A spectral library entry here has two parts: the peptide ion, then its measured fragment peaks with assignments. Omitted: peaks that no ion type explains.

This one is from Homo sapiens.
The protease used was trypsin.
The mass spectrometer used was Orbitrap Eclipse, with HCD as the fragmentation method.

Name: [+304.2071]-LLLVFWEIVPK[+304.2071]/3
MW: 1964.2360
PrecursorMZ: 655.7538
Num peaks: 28
120.081 27 immonium F
159.092 59 immonium W
197.128 1 internal VP
215.139 3 internal EI-28
243.134 1 internal EI
274.690 10 y2^2
288.134 2 internal WE-28
305.215 7 whole tag
306.160 6 internal FW-28
316.129 9 internal WE
334.155 10 internal FW
390.304 4 a1
418.299 18 b1
451.321 23 y1
463.198 3 internal FWE
503.388 2 a2
531.383 32 b2
548.373 100 y2
616.472 4 a3
644.467 65 b3
647.442 7 y3
715.541 4 a4
743.536 80 b4
760.526 2 y4
862.609 5 a5
863.613 5 a5 13C
890.604 48 b5
1205.725 3 b7
Est. probability: 0.99

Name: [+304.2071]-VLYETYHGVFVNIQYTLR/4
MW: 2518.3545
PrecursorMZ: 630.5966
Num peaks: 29
110.071 37 immonium H
120.081 25 immonium F
136.075 33 immonium Y
158.092 7 y1-17
175.119 30 y1
195.088 5 internal HG
271.176 12 y2-17
389.250 20 y3
404.283 18 b1
517.366 15 b2
552.314 51 y4
605.824 20 b7^2
634.336 100 b8^2
662.362 7 y5-18
663.347 17 y5-17
680.372 58 y5
680.428 14 b3
683.871 45 b9^2
757.405 29 b10^2
793.452 9 y6
796.425 7 y13-18^2
809.474 17 b4
863.956 10 b12^2
892.511 17 b5-18
907.497 9 y7
910.520 31 b5
1045.588 17 a6
1055.574 17 b6-18
1073.583 17 b6
Est. probability: 0.99

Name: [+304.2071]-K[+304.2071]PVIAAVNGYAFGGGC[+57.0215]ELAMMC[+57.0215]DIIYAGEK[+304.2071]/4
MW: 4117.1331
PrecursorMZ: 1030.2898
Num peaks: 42
120.081 23 immonium F
136.075 28 immonium Y
197.128 12 internal PV
275.081 7 internal GGC[+57.0215]
276.064 27 internal C[+57.0215]D
290.080 15 internal C[+57.0215]E
292.078 9 internal MC[+57.0215]
305.214 21 whole tag
369.262 14 b1^2
389.148 12 internal C[+57.0215]DI
403.164 8 internal C[+57.0215]EL
407.105 31 internal MC[+57.0215]D
451.320 48 y1
467.323 21 b3^2
523.864 24 b4^2
538.144 10 internal MMC[+57.0215]D
559.383 55 b5^2
580.362 15 y2
594.901 72 b6^2
637.384 85 y3
644.436 61 b7^2
701.457 55 b8^2
708.421 58 y4
729.968 100 b9^2
737.517 72 b1
802.987 8 b10-17^2
803.488 9 b10-17^2 13C
811.499 64 b10^2
838.507 23 b11-17^2
847.018 100 b11^2
871.484 59 y5
920.551 19 b12^2
921.052 28 b12^2 13C
933.637 15 b3
949.062 10 b13^2
977.574 10 b14^2
984.567 23 y6
1006.084 13 b15^2
1046.720 18 b4
1117.756 15 b5
1188.794 19 b6
1287.863 10 b7
Est. probability: 0.99

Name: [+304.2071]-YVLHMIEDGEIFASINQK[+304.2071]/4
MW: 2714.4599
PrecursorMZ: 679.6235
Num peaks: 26
110.071 35 immonium H
120.080 70 immonium F
136.075 7 immonium Y
243.134 6 internal IE
305.214 24 whole tag
409.248 63 b4^2
451.320 64 y1
468.278 9 b1
474.768 42 b5^2
531.311 15 b6^2
562.352 12 y2-17
567.346 20 b2
579.379 16 y2
595.831 17 b7^2
653.345 23 b8^2
676.396 11 y3-17
681.857 31 b9^2
693.421 30 y3
746.378 89 b10^2
746.879 100 b10^2 13C
789.490 6 a4
802.921 12 b11^2
803.421 14 b11^2 13C
817.490 24 b4
948.530 6 b5
949.531 6 b5 13C
Est. probability: 0.99

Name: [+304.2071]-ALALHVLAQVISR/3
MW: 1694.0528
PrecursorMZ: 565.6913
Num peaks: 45
110.071 100 immonium H
158.092 3 y1-17
175.119 12 y1
183.112 2 internal IS-18
185.128 3 internal LA
185.165 3 internal VL-28
200.103 9 internal AQ
200.139 2 internal QV-28
201.123 2 internal IS
209.139 9 internal HV-28
213.159 4 internal VL
228.134 3 internal QV
237.134 6 internal HV
245.124 5 y2-17
251.150 3 internal LH
262.151 4 y2
299.171 9 internal AQV
305.214 5 whole tag
313.187 12 internal LAQ
348.257 4 a1
350.218 2 internal LHV
358.208 4 y3-17
375.234 4 y3
376.251 19 b1
405.761 21 b5^2
412.255 11 internal VLAQ
455.295 5 b6^2
461.341 3 a2
474.303 5 y4
489.336 30 b2
511.837 3 b7^2
532.378 6 a3
560.373 92 b3
585.335 3 y5-17
602.362 9 y5
645.462 8 a4
673.399 28 y6
673.457 96 b4
768.472 3 y7-18
769.457 3 y7-17
786.482 66 y7
885.551 41 y8
1022.609 12 y9
1135.691 4 y10
1206.730 3 y11
Est. probability: 0.99